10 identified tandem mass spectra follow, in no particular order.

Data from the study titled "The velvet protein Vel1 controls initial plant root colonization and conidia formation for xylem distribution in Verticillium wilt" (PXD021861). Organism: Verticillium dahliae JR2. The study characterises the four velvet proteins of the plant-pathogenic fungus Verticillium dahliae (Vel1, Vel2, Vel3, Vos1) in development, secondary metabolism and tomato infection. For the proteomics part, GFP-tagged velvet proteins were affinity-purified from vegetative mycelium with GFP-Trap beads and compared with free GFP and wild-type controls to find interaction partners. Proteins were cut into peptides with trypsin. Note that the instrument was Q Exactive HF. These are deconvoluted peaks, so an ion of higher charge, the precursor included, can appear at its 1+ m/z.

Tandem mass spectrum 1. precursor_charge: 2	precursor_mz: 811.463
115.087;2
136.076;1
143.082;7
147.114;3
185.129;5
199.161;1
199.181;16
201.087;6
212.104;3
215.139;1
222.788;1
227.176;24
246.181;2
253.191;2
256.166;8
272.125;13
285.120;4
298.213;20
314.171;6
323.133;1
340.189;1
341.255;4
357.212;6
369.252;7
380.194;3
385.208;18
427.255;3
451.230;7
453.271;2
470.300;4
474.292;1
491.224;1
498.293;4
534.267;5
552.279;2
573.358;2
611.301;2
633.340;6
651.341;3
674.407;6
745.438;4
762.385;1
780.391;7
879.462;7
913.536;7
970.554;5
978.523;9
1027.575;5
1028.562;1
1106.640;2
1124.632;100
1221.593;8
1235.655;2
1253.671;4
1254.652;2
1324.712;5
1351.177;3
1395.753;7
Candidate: ILAAEPGGPAATVEVVK (confidence 0.99)
Matched intensity: 78%
Bonds covered: 13 of 16
Residues whose order the peaks leave open: P9-A10, E14-V15
Fragment annotation:
115.087;2 <int(AA-CO)>
136.076;1 <unassigned>
143.082;7 <int(AA)>
147.114;3 <y1>
185.129;5 <int(LA)>
199.161;1 <unassigned>
199.181;16 <a2>
201.087;6 <int(AE)>
212.104;3 <int(PGG)>
215.139;1 <unassigned>
222.788;1 <unassigned>
227.176;24 <b2>
246.181;2 <y2>
253.191;2 <unassigned>
256.166;8 <int(LAA)>
272.125;13 <int(AAE)>
285.120;4 <unassigned>
298.213;20 <b3>
314.171;6 <unassigned>
323.133;1 <unassigned>
340.189;1 <unassigned>
341.255;4 <a4>
357.212;6 <unassigned>
369.252;7 <b4>
380.194;3 <int(PGGPA)>
385.208;18 <int(LAAE)>
427.255;3 <int(VEVV)>
451.230;7 <int(PGGPAA)>
453.271;2 <unassigned>
470.300;4 <a5>
474.292;1 <y4>
491.224;1 <unassigned>
498.293;4 <b5>
534.267;5 <unassigned>
552.279;2 <unassigned>
573.358;2 <y5>
611.301;2 <unassigned>
633.340;6 <unassigned>
651.341;3 <unassigned>
674.407;6 <y6>
745.438;4 <y7>
762.385;1 <unassigned>
780.391;7 <unassigned>
879.462;7 <unassigned>
913.536;7 <y9>
970.554;5 <y10>
978.523;9 <unassigned>
1027.575;5 <y11>
1028.562;1 <unassigned>
1106.640;2 <unassigned>
1124.632;100 <y12>
1221.593;8 <unassigned>
1235.655;2 <y13-H2O>
1253.671;4 <y13>
1254.652;2 <unassigned>
1324.712;5 <y14>
1351.177;3 <unassigned>
1395.753;7 <y15>

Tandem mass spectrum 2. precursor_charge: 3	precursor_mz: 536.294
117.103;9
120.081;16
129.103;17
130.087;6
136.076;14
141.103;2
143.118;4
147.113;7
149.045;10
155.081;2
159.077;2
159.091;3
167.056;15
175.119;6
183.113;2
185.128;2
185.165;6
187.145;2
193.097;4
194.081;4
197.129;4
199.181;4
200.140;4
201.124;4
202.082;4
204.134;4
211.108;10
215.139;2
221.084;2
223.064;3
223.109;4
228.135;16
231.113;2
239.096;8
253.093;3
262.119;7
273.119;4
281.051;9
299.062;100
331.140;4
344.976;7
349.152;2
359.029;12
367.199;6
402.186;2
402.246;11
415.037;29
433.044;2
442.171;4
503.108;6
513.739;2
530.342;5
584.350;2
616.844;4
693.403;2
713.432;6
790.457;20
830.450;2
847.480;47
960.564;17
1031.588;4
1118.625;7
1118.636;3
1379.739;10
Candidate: VQFNSALGPYKGGLR (confidence 0.99)
Matched intensity: 36%
Bonds covered: 10 of 14
Residues whose order the peaks leave open: V1-Q2, S5-A6, G12-L14
Fragment annotation:
117.103;9 <unassigned>
120.081;16 <F immonium>
129.103;17 <unassigned>
130.087;6 <unassigned>
136.076;14 <Y immonium>
141.103;2 <unassigned>
143.118;4 <unassigned>
147.113;7 <unassigned>
149.045;10 <unassigned>
155.081;2 <unassigned>
159.077;2 <unassigned>
159.091;3 <unassigned>
167.056;15 <unassigned>
175.119;6 <y1>
183.113;2 <unassigned>
185.128;2 <unassigned>
185.165;6 <unassigned>
187.145;2 <unassigned>
193.097;4 <unassigned>
194.081;4 <unassigned>
197.129;4 <unassigned>
199.181;4 <unassigned>
200.140;4 <a2>
201.124;4 <unassigned>
202.082;4 <unassigned>
204.134;4 <unassigned>
211.108;10 <b2-NH3>
215.139;2 <unassigned>
221.084;2 <unassigned>
223.064;3 <unassigned>
223.109;4 <unassigned>
228.135;16 <b2>
231.113;2 <unassigned>
239.096;8 <unassigned>
253.093;3 <unassigned>
262.119;7 <unassigned>
273.119;4 <int(NSA)>
281.051;9 <unassigned>
299.062;100 <unassigned>
331.140;4 <int(FNS-H2O)>
344.976;7 <unassigned>
349.152;2 <int(FNS)>
359.029;12 <unassigned>
367.199;6 <unassigned>
402.186;2 <unassigned>
402.246;11 <y4>
415.037;29 <unassigned>
433.044;2 <unassigned>
442.171;4 <unassigned>
503.108;6 <unassigned>
513.739;2 <unassigned>
530.342;5 <y5>
584.350;2 <unassigned>
616.844;4 <y12^2>
693.403;2 <y6>
713.432;6 <unassigned>
790.457;20 <y7>
830.450;2 <y8-NH3>
847.480;47 <y8>
960.564;17 <y9>
1031.588;4 <unassigned>
1118.625;7 <unassigned>
1118.636;3 <y11>
1379.739;10 <y13>

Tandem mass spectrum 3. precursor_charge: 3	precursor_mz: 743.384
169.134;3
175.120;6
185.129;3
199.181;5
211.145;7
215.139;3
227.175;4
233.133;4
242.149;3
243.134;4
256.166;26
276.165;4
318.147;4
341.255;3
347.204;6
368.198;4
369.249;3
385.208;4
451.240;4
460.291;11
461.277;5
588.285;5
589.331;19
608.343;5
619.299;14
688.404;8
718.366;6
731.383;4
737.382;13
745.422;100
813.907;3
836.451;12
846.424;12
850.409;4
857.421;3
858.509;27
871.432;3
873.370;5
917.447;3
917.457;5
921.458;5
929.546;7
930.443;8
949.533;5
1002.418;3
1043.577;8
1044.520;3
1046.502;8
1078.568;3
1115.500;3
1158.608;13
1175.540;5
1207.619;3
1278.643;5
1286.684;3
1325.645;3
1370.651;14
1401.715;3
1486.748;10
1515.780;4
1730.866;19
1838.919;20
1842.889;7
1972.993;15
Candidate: AALLESQNDKDNAIGVELATR (confidence 0.90)
Matched intensity: 66%
Bonds covered: 17 of 20
Residues whose order the peaks leave open: A1-L3, S6-Q7
Fragment annotation:
169.134;3 <unassigned>
175.120;6 <y1>
185.129;3 <int(AL)>
199.181;5 <int(LL-CO)>
211.145;7 <unassigned>
215.139;3 <int(LE-CO)>
227.175;4 <int(LL)>
233.133;4 <unassigned>
242.149;3 <int(AIG)>
243.134;4 <int(LE)>
256.166;26 <b3>
276.165;4 <y2>
318.147;4 <unassigned>
341.255;3 <a4>
347.204;6 <y3>
368.198;4 <unassigned>
369.249;3 <b4>
385.208;4 <unassigned>
451.240;4 <unassigned>
460.291;11 <y4>
461.277;5 <unassigned>
588.285;5 <unassigned>
589.331;19 <y5>
608.343;5 <unassigned>
619.299;14 <unassigned>
688.404;8 <y6>
718.366;6 <unassigned>
731.383;4 <unassigned>
737.382;13 <precursor-H2O^3>
745.422;100 <y7>
813.907;3 <y15-NH3^2>
836.451;12 <unassigned>
846.424;12 <unassigned>
850.409;4 <unassigned>
857.421;3 <y16-NH3^2>
858.509;27 <y8>
871.432;3 <unassigned>
873.370;5 <unassigned>
917.447;3 <unassigned>
917.457;5 <unassigned>
921.458;5 <y17-H2O^2>
929.546;7 <y9>
930.443;8 <y17^2>
949.533;5 <unassigned>
1002.418;3 <unassigned>
1043.577;8 <y10>
1044.520;3 <unassigned>
1046.502;8 <unassigned>
1078.568;3 <unassigned>
1115.500;3 <unassigned>
1158.608;13 <y11>
1175.540;5 <unassigned>
1207.619;3 <unassigned>
1278.643;5 <unassigned>
1286.684;3 <y12>
1325.645;3 <unassigned>
1370.651;14 <b13>
1401.715;3 <y13>
1486.748;10 <unassigned>
1515.780;4 <y14>
1730.866;19 <y16>
1838.919;20 <unassigned>
1842.889;7 <y17-NH3>
1972.993;15 <y18>

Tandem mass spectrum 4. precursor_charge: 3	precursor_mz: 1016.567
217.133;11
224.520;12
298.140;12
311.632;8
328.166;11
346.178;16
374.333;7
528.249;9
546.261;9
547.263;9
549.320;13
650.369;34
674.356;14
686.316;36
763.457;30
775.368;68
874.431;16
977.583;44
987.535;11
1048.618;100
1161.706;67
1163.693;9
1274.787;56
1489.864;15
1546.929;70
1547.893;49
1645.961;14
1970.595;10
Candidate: [Acetyl]-SAPFTSAAVIGSTGLVGSQILATLLTTTSIK (confidence 0.90)
Matched intensity: 83%
Bonds covered: 14 of 30
Residues whose order the peaks leave open: S1-P3, F4-T5, S6-A8, I10-L15, S18-Q19, T23-L24, T27-K31
Fragment annotation:
217.133;11 <unassigned>
224.520;12 <unassigned>
298.140;12 <b3>
311.632;8 <unassigned>
328.166;11 <int(PFT-H2O)>
346.178;16 <int(PFT)>
374.333;7 <unassigned>
528.249;9 <b5-H2O>
546.261;9 <b5>
547.263;9 <unassigned>
549.320;13 <y5>
650.369;34 <y6>
674.356;14 <unassigned>
686.316;36 <b7-H2O>
763.457;30 <y7>
775.368;68 <b8>
874.431;16 <b9>
977.583;44 <y9>
987.535;11 <unassigned>
1048.618;100 <y10>
1161.706;67 <y11>
1163.693;9 <y24-H2O^2>
1274.787;56 <y12>
1489.864;15 <y14>
1546.929;70 <y15>
1547.893;49 <unassigned>
1645.961;14 <y16>
1970.595;10 <unassigned>

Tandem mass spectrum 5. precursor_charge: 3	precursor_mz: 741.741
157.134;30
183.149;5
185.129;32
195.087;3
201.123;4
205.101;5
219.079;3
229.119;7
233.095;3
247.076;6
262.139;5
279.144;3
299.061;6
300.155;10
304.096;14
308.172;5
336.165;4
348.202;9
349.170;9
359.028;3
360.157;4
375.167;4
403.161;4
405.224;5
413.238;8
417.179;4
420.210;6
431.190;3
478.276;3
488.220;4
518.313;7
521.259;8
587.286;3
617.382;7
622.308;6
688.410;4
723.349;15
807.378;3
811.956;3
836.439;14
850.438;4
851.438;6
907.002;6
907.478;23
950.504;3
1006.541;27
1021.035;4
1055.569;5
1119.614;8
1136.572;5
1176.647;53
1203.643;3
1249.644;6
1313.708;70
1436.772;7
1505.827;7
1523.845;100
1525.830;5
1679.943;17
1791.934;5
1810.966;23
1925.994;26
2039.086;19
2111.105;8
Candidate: LALDMGVPIHGIVALTTTASDK (confidence 0.99)
Matched intensity: 83%
Bonds covered: 19 of 21
Residues whose order the peaks leave open: P8-I9, D21-K22
Fragment annotation:
157.134;30 <a2>
183.149;5 <unassigned>
185.129;32 <b2>
195.087;3 <int(HG)>
201.123;4 <int(LD-CO)>
205.101;5 <unassigned>
219.079;3 <int(DM-CO)>
229.119;7 <int(LD)>
233.095;3 <unassigned>
247.076;6 <int(DM)>
262.139;5 <y2>
279.144;3 <unassigned>
299.061;6 <unassigned>
300.155;10 <int(ALD)>
304.096;14 <int(DMG)>
308.172;5 <int(IHG)>
336.165;4 <unassigned>
348.202;9 <int(PIH)>
349.170;9 <y3>
359.028;3 <unassigned>
360.157;4 <int(LDM)>
375.167;4 <unassigned>
403.161;4 <unassigned>
405.224;5 <int(PIHG)>
413.238;8 <b4>
417.179;4 <int(LDMG)>
420.210;6 <y4>
431.190;3 <unassigned>
478.276;3 <unassigned>
488.220;4 <unassigned>
518.313;7 <int(PIHGI)>
521.259;8 <y5>
587.286;3 <unassigned>
617.382;7 <int(PIHGIV)>
622.308;6 <y6>
688.410;4 <unassigned>
723.349;15 <y7>
807.378;3 <unassigned>
811.956;3 <y16^2>
836.439;14 <y8>
850.438;4 <unassigned>
851.438;6 <unassigned>
907.002;6 <unassigned>
907.478;23 <y9>
950.504;3 <unassigned>
1006.541;27 <y10>
1021.035;4 <unassigned>
1055.569;5 <y21^2>
1119.614;8 <y11>
1136.572;5 <unassigned>
1176.647;53 <y12>
1203.643;3 <unassigned>
1249.644;6 <unassigned>
1313.708;70 <y13>
1436.772;7 <unassigned>
1505.827;7 <y15-H2O>
1523.845;100 <y15>
1525.830;5 <unassigned>
1679.943;17 <y17>
1791.934;5 <unassigned>
1810.966;23 <y18>
1925.994;26 <y19>
2039.086;19 <y20>
2111.105;8 <unassigned>

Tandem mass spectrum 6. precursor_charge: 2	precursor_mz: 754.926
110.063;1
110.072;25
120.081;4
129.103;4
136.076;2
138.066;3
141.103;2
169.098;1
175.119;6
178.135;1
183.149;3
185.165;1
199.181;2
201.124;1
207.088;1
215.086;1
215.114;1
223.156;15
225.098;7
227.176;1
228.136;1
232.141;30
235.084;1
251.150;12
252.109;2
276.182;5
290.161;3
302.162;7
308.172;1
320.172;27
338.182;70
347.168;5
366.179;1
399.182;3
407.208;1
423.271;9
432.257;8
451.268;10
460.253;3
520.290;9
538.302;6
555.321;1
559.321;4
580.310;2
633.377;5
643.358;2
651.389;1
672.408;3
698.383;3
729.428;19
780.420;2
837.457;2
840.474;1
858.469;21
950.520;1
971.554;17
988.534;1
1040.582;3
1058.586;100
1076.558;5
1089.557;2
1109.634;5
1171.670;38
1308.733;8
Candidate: LSHISIEGLVLDGR (confidence 0.99)
Matched intensity: 85%
Bonds covered: 13 of 13
Residues whose order the peaks leave open: none
Fragment annotation:
110.063;1 <unassigned>
110.072;25 <H immonium>
120.081;4 <unassigned>
129.103;4 <unassigned>
136.076;2 <unassigned>
138.066;3 <unassigned>
141.103;2 <unassigned>
169.098;1 <unassigned>
175.119;6 <y1>
178.135;1 <unassigned>
183.149;3 <unassigned>
185.165;1 <unassigned>
199.181;2 <unassigned>
201.124;1 <b2>
207.088;1 <int(SH-H2O)>
215.086;1 <unassigned>
215.114;1 <y2-NH3>
223.156;15 <int(HI-CO)>
225.098;7 <int(SH)>
227.176;1 <unassigned>
228.136;1 <unassigned>
232.141;30 <y2>
235.084;1 <unassigned>
251.150;12 <int(HI)>
252.109;2 <unassigned>
276.182;5 <unassigned>
290.161;3 <unassigned>
302.162;7 <unassigned>
308.172;1 <unassigned>
320.172;27 <b3-H2O>
338.182;70 <b3>
347.168;5 <y3>
366.179;1 <unassigned>
399.182;3 <unassigned>
407.208;1 <unassigned>
423.271;9 <a4>
432.257;8 <unassigned>
451.268;10 <b4>
460.253;3 <y4>
520.290;9 <b5-H2O>
538.302;6 <b5>
555.321;1 <unassigned>
559.321;4 <y5>
580.310;2 <unassigned>
633.377;5 <b6-H2O>
643.358;2 <unassigned>
651.389;1 <b6>
672.408;3 <y6>
698.383;3 <y13^2>
729.428;19 <y7>
780.420;2 <b7>
837.457;2 <unassigned>
840.474;1 <unassigned>
858.469;21 <y8>
950.520;1 <unassigned>
971.554;17 <y9>
988.534;1 <unassigned>
1040.582;3 <y10-H2O>
1058.586;100 <y10>
1076.558;5 <unassigned>
1089.557;2 <unassigned>
1109.634;5 <unassigned>
1171.670;38 <y11>
1308.733;8 <y12>

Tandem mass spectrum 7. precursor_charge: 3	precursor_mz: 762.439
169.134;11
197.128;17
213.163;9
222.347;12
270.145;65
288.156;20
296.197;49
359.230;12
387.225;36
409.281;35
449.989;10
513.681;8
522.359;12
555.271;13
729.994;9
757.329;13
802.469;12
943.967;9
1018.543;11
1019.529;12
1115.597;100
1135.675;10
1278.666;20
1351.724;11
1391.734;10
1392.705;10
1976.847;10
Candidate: SSLVVPVVLLYPTDLQSDLVK (confidence 0.90)
Matched intensity: 73%
Bonds covered: 7 of 20
Residues whose order the peaks leave open: S1-L3, V5-L9, T13-D14, L15-K21
Fragment annotation:
169.134;11 <int(VP-CO)>
197.128;17 <int(VP)>
213.163;9 <unassigned>
222.347;12 <unassigned>
270.145;65 <b3-H2O>
288.156;20 <b3>
296.197;49 <int(VVP)>
359.230;12 <a4>
387.225;36 <b4>
409.281;35 <int(LVVP)>
449.989;10 <unassigned>
513.681;8 <unassigned>
522.359;12 <unassigned>
555.271;13 <unassigned>
729.994;9 <unassigned>
757.329;13 <unassigned>
802.469;12 <y7>
943.967;9 <unassigned>
1018.543;11 <y9>
1019.529;12 <unassigned>
1115.597;100 <y10>
1135.675;10 <unassigned>
1278.666;20 <y11>
1351.724;11 <unassigned>
1391.734;10 <y12>
1392.705;10 <unassigned>
1976.847;10 <unassigned>

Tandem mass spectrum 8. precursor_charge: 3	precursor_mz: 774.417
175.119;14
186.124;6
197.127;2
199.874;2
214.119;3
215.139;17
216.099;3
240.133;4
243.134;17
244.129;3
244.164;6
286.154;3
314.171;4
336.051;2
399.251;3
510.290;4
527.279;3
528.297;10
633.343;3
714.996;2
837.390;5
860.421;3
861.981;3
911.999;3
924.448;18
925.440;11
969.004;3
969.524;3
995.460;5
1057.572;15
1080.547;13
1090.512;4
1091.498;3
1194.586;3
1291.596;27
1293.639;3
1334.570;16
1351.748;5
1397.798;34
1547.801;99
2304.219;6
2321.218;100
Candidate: [Acetyl]-ADRDVLPDAIRPSHYVVSLR (confidence 0.90)
Matched intensity: 38%
Bonds covered: 5 of 19
Residues whose order the peaks leave open: A1-V5, L6-D8, I10-R11, P12-L19
Fragment annotation:
175.119;14 <y1>
186.124;6 <unassigned>
197.127;2 <unassigned>
199.874;2 <unassigned>
214.119;3 <unassigned>
215.139;17 <unassigned>
216.099;3 <unassigned>
240.133;4 <unassigned>
243.134;17 <unassigned>
244.129;3 <unassigned>
244.164;6 <unassigned>
286.154;3 <unassigned>
314.171;4 <unassigned>
336.051;2 <unassigned>
399.251;3 <unassigned>
510.290;4 <unassigned>
527.279;3 <unassigned>
528.297;10 <unassigned>
633.343;3 <unassigned>
714.996;2 <unassigned>
837.390;5 <unassigned>
860.421;3 <unassigned>
861.981;3 <y15^2>
911.999;3 <unassigned>
924.448;18 <b8>
925.440;11 <unassigned>
969.004;3 <unassigned>
969.524;3 <unassigned>
995.460;5 <b9>
1057.572;15 <y9>
1080.547;13 <unassigned>
1090.512;4 <unassigned>
1091.498;3 <unassigned>
1194.586;3 <unassigned>
1291.596;27 <unassigned>
1293.639;3 <unassigned>
1334.570;16 <unassigned>
1351.748;5 <unassigned>
1397.798;34 <y12>
1547.801;99 <unassigned>
2304.219;6 <unassigned>
2321.218;100 <precursor>

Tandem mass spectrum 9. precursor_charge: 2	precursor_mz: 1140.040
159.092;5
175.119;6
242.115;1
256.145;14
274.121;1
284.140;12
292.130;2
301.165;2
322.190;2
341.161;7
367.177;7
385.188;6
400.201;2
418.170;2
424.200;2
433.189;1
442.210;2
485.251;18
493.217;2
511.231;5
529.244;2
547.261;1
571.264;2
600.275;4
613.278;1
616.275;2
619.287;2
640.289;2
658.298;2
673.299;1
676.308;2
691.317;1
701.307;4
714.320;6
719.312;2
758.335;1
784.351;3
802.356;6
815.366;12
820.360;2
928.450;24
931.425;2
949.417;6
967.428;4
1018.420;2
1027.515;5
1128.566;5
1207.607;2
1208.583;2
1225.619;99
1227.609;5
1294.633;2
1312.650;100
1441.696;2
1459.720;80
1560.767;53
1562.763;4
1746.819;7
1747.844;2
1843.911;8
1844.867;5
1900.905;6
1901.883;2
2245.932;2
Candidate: SGFSGPWTFSPTVLTNDYFR (confidence 0.99)
Matched intensity: 89%
Bonds covered: 16 of 19
Residues whose order the peaks leave open: S1-F3, P6-W7
Fragment annotation:
159.092;5 <W immonium>
175.119;6 <y1>
242.115;1 <int(SGP)>
256.145;14 <int(PW-CO)>
274.121;1 <b3-H2O>
284.140;12 <int(PW)>
292.130;2 <b3>
301.165;2 <unassigned>
322.190;2 <y2>
341.161;7 <int(GPW)>
367.177;7 <int(PWT-H2O)>
385.188;6 <int(PWT)>
400.201;2 <unassigned>
418.170;2 <b5-H2O>
424.200;2 <unassigned>
433.189;1 <unassigned>
442.210;2 <int(GPWT)>
485.251;18 <y3>
493.217;2 <unassigned>
511.231;5 <unassigned>
529.244;2 <unassigned>
547.261;1 <unassigned>
571.264;2 <unassigned>
600.275;4 <y4>
613.278;1 <unassigned>
616.275;2 <unassigned>
619.287;2 <int(PWTFS)>
640.289;2 <unassigned>
658.298;2 <unassigned>
673.299;1 <unassigned>
676.308;2 <unassigned>
691.317;1 <a7>
701.307;4 <b7-H2O>
714.320;6 <y5>
719.312;2 <b7>
758.335;1 <unassigned>
784.351;3 <unassigned>
802.356;6 <b8-H2O>
815.366;12 <y6>
820.360;2 <b8>
928.450;24 <y7>
931.425;2 <unassigned>
949.417;6 <b9-H2O>
967.428;4 <b9>
1018.420;2 <unassigned>
1027.515;5 <y8>
1128.566;5 <y9>
1207.607;2 <y10-H2O>
1208.583;2 <y10-NH3>
1225.619;99 <y10>
1227.609;5 <unassigned>
1294.633;2 <y11-H2O>
1312.650;100 <y11>
1441.696;2 <y12-H2O>
1459.720;80 <y12>
1560.767;53 <y13>
1562.763;4 <unassigned>
1746.819;7 <unassigned>
1747.844;2 <unassigned>
1843.911;8 <y15>
1844.867;5 <unassigned>
1900.905;6 <y16>
1901.883;2 <unassigned>
2245.932;2 <unassigned>

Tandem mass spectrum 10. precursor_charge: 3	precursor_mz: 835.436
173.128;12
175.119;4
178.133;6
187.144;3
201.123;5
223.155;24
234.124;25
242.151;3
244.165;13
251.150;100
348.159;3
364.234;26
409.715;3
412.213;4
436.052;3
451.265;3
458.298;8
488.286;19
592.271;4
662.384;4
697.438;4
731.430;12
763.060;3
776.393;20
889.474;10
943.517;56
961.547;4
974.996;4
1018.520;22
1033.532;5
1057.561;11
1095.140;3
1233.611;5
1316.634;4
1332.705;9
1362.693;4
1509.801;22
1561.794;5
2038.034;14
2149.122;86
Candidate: DRYELVIGSAETLNPDASTVVVR (confidence 0.90)
Matched intensity: 23%
Bonds covered: 8 of 22
Residues whose order the peaks leave open: D1-V6, G8-S9, A10-E11, T12-L13, P15-D16, A17-V22
Fragment annotation:
173.128;12 <unassigned>
175.119;4 <y1>
178.133;6 <unassigned>
187.144;3 <unassigned>
201.123;5 <unassigned>
223.155;24 <unassigned>
234.124;25 <unassigned>
242.151;3 <unassigned>
244.165;13 <unassigned>
251.150;100 <unassigned>
348.159;3 <unassigned>
364.234;26 <unassigned>
409.715;3 <unassigned>
412.213;4 <unassigned>
436.052;3 <unassigned>
451.265;3 <unassigned>
458.298;8 <unassigned>
488.286;19 <unassigned>
592.271;4 <unassigned>
662.384;4 <unassigned>
697.438;4 <unassigned>
731.430;12 <y7>
763.060;3 <unassigned>
776.393;20 <b6>
889.474;10 <b7>
943.517;56 <y9>
961.547;4 <unassigned>
974.996;4 <unassigned>
1018.520;22 <unassigned>
1033.532;5 <b9>
1057.561;11 <y10>
1095.140;3 <unassigned>
1233.611;5 <b11>
1316.634;4 <b12-H2O>
1332.705;9 <unassigned>
1362.693;4 <unassigned>
1509.801;22 <unassigned>
1561.794;5 <b14>
2038.034;14 <unassigned>
2149.122;86 <unassigned>